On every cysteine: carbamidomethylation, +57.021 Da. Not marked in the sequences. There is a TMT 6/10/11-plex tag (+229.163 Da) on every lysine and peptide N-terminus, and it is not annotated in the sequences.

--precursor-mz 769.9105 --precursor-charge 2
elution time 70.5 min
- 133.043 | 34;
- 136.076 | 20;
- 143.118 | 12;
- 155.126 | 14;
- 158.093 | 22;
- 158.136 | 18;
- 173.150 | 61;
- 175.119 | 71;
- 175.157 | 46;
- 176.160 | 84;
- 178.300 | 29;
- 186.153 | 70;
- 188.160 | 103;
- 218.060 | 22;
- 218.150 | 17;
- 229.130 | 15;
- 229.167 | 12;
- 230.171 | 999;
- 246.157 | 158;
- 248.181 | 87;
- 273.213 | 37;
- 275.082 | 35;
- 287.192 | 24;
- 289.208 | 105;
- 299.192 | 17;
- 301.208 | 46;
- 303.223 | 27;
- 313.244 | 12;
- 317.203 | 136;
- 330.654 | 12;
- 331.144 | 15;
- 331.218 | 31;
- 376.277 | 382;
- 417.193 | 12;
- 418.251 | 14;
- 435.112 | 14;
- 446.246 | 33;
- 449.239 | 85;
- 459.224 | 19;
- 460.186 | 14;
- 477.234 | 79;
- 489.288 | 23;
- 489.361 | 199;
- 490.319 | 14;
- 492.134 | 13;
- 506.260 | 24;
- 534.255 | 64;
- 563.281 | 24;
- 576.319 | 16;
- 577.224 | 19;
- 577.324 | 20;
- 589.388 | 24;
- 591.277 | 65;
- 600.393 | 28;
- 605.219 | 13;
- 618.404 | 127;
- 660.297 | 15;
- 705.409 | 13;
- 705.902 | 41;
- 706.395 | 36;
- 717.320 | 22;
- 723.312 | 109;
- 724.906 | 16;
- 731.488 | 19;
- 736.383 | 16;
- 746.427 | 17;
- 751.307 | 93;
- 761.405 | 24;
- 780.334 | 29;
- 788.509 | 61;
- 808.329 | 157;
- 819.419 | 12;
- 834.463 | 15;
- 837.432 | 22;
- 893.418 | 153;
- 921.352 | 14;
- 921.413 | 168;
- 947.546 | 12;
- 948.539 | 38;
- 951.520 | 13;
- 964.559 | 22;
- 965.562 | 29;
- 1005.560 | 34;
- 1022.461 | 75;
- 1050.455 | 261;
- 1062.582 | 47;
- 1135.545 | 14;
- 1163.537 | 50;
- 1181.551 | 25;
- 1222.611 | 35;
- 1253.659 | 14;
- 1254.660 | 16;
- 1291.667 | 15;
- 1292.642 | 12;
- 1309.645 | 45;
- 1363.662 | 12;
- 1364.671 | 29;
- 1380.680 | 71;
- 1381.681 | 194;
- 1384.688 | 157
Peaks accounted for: y1 (376.277) | y2 (489.361) | y3 (618.404) | y4 (731.488) | y5 (788.509) | y6 (948.539) | y7 (1005.560) | y8 (1062.582) | y9 (1222.611) | b1 (317.203) | b2 (477.234) | b3 (534.255) | b4 (591.277) | b5 (751.307) | b6 (808.329) | b7 (921.413) | b8 (1050.455) | b9 (1163.537) | y3-H2O (600.393) | b2-H2O (459.224) | a1 (289.208) | a2 (449.239) | a3 (506.260) | a4 (563.281) | a5 (723.312) | a6 (780.334) | a7 (893.418) | a8 (1022.461) | a9 (1135.545) | CGG internal (275.082) | CGL internal (331.144) | CGGC internal (435.112) | CGLE internal (460.186) | C(cam) immonium (133.043) | cleaved tag (230.171)
Best candidate: SCGGCGLEIK, 99%
Chemical formula: C58[13C]8H113N15[15N]2O20S2 | Calculated mass: 1537.7998 Da | Mass error: +4.3 ppm | Matched intensity: 63% | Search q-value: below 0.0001 | Organism: Mus musculus | Residues the ladder does not order: none
Probable second peptide in the scan: TSASIGSLCADAR (2+, m/z 769.40): y1 (175.119) | y2 (246.157) | b2 (418.251) | b3 (489.288) | b4 (576.319) | b6 (746.427) | b11 (1292.642)

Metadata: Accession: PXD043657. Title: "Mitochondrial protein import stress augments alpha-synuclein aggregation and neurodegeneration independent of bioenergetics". The sample comes from Mus musculus. Sample conditions: material: spinal cord, Triton X-100 insoluble fraction; extract: 0.5% Triton X-100 insoluble fraction. Digested with trypsin. Spectrometer: Orbitrap Fusion Lumos.